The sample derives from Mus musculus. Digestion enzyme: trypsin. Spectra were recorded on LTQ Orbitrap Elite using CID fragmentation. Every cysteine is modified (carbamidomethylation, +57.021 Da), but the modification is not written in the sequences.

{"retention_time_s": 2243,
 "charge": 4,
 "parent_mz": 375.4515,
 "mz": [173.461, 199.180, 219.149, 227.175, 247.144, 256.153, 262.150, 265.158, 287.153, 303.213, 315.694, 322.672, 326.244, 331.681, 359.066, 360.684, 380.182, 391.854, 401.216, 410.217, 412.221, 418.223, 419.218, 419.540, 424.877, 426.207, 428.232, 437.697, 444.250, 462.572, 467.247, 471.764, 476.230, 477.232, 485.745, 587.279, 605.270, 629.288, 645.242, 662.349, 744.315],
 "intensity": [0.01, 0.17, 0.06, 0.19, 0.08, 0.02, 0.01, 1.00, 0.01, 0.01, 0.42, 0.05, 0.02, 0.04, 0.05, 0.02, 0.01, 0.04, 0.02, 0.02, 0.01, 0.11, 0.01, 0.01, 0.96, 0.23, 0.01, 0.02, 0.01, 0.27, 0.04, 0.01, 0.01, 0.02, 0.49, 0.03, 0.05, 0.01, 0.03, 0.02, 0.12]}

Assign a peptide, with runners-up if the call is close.
ILVGNKN[+0.9840]DDPERK (strong); alternatively ILVGN[+0.9840]KNDDPERK (very weak)

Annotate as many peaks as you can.
303.213: y2+, 265.158: y4++, 322.672: y5++, 380.182: y6++, 437.697: y7++, 587.279: y10++, 391.854: y10+++, 424.877: y11+++, 462.572: y12+++, 227.175: b2+, 326.244: b3+, 428.232: b8++, 485.745: b9++, 256.153: y4-H2O++, 477.232: b9-NH3++, 199.180: a2+

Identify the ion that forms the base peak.
What appears at m/z 265.158 is y4++, namely the last 4 residues (PERK), charge 2+.

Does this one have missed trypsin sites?
2 (after K6 and R12).

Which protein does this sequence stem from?
Ras-related protein Rab-35 (Rab35, Q6PHN9), residues 116 to 128.